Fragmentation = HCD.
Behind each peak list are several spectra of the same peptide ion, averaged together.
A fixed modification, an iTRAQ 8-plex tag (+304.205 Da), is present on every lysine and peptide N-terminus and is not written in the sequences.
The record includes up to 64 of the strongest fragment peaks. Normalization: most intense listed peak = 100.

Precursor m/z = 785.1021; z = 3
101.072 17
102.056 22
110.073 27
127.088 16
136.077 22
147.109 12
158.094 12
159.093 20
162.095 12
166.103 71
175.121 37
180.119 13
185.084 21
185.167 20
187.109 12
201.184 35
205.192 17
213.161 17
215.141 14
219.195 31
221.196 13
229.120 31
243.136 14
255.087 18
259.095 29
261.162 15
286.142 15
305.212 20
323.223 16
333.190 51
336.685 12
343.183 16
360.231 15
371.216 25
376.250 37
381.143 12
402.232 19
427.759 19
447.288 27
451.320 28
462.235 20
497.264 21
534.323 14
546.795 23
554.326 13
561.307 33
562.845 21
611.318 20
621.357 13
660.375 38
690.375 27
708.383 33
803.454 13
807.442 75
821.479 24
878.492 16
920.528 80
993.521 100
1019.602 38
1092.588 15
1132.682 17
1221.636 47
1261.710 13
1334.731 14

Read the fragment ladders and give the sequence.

The precursor at m/z 785.1021 with charge 3+ has a neutral mass of 2352.284 Da.

y series, C-terminal end first, starting from the mass of water plus a proton (19.018):
y1 175.121: +156.103 = R
y3 333.190: +158.069 = perhaps A + S, or G + T (order unknown)
y4 462.235: +129.045 = E
y5 561.307: +99.072 = V
y6 660.375: +99.068 = V
y7 807.442: +147.067 = F
y8 920.528: +113.086 = L/I
y9 1019.602: +99.074 = V
y10 1132.682: +113.080 = L/I
y11 1261.710: +129.028 = E
Going from the last y ion to the whole peptide (MH+): 1091.58 = unidentified residues

The b-ion series, read from the N-terminus, with a start of 1.007 (one proton):
b1 376.250: +375.243 = A with the terminal +304.21
b2 447.288: +71.038 = A
b3 534.323: +87.035 = S
b4 621.357: +87.034 = S
b5 708.383: +87.026 = S
b6 821.479: +113.096 = L/I
b7 878.492: +57.013 = G
b8 993.521: +115.029 = D
b9 1092.588: +99.067 = V
b10 1221.636: +129.048 = E
b11 1334.731: +113.095 = L/I

These singly charged ions give only part of the sequence: AASSSLGDVELVLFVVE<158.069>R. I and L are not distinguished.

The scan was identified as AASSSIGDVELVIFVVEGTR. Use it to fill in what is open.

Gap 158.069 -> GT (158.069)
Total: 2352.284 Da calculated, 2352.284 Da from the precursor.

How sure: 99%
Ion assignments:
mz,ion
993.52,b8
920.53,y8
807.44,y7
333.19,y3
1221.64,b10
1019.60,y9
660.38,y6
175.12,y1
376.25,b1
561.31,y5
708.38,b5
229.12,internal-VE
690.38,b5-H2O
447.29,b2
821.48,b6
102.06,imm(E)
462.24,y4
305.21,tag ion
185.17,internal-LV-CO
213.16,internal-LV
1132.68,y10
878.49,b7
1092.59,b9
261.16,internal-IF
286.14,internal-IGD
360.23,internal-VIF
534.32,b3
215.14,internal-EL-CO
243.14,internal-EL
1334.73,b11
621.36,b4
1261.71,y11
803.45,b6-H2O
158.09,y1-NH3